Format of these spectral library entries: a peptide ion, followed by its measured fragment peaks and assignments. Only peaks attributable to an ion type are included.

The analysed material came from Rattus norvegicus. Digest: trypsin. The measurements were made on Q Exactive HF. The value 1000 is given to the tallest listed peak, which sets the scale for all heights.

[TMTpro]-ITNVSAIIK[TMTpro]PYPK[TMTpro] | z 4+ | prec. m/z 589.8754
136.08 → 29 Imm-Y / 157.13 → 27 AI-CO internal / 185.13 → 18 AI internal /
233.13 → 140 PY-CO internal / 261.12 → 59 PY internal / 272.16 → 22 SAI internal /
305.21 → 305 cleaved tag / 418.30 → 206 b1 / 451.32 → 135 y1 /
501.34 → 70 b2-H2O / 519.35 → 117 b2 / 530.36 → 25 y2-H2O /
546.39 → 130 IK[TMTpro] internal / 548.37 → 1000 y2 / 605.39 → 35 a3 /
615.38 → 78 b3-H2O / 633.39 → 729 b3 / 659.48 → 108 IIK[TMTpro] internal /
693.43 → 41 y3-H2O / 704.46 → 69 a4 / 711.44 → 95 y3 /
730.52 → 71 AIIK[TMTpro] internal / 732.46 → 241 b4 / 801.48 → 487 b5-H2O /
808.49 → 570 y4 / 819.49 → 198 b5 / 862.53 → 28 a6 /
872.52 → 236 b6-H2O / 890.53 → 410 b6 / 1003.61 → 126 b7 /
1116.70 → 25 b8 / 1240.79 → 216 y5 / 1353.88 → 127 y6 /
1466.96 → 47 y7 / 1521.00 → 28 a9 / 1538.00 → 49 y8 /
1549.00 → 137 b9 / 1625.03 → 47 y9
Estimated confidence: very high, 99%